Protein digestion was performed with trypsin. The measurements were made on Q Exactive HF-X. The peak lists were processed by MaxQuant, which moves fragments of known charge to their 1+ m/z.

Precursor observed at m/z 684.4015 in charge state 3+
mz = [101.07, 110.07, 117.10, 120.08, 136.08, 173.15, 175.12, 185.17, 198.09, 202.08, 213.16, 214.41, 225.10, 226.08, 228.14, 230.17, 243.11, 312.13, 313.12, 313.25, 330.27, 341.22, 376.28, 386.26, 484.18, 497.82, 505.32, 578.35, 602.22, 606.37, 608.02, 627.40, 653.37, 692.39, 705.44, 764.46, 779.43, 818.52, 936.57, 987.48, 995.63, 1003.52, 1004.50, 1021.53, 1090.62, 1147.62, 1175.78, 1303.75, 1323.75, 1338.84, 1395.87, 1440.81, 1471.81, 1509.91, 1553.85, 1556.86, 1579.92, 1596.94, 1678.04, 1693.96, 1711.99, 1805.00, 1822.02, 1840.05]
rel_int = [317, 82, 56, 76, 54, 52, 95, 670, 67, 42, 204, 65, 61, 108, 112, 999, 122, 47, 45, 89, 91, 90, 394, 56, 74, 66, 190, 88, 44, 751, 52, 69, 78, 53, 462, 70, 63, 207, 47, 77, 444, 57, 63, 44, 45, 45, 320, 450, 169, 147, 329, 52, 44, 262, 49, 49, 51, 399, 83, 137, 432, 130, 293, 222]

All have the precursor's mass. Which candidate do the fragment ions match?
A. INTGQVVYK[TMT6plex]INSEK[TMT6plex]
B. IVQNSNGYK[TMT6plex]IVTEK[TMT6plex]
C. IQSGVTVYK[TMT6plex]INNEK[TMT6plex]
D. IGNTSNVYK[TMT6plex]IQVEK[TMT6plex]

B

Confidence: 99%
Peaks accounted for: y1 376.28; y2 505.32; y3 606.37; y4 705.44; y5 818.52; y6 1175.78; y7 1338.84; y8 1395.87; y9 1509.91; y10 1596.94; b2 213.16; b3 341.22; y10-NH3 1579.92; y11-NH3 1693.96; y12-NH3 1822.02; a2 185.17; internal NS 202.08; internal VQ 228.14; internal QN 243.11; internal GYK[TMT6plex] 578.35; internal NGYK[TMT6plex] 692.39; immonium Q 101.07; immonium Y 136.08; whole tag 230.17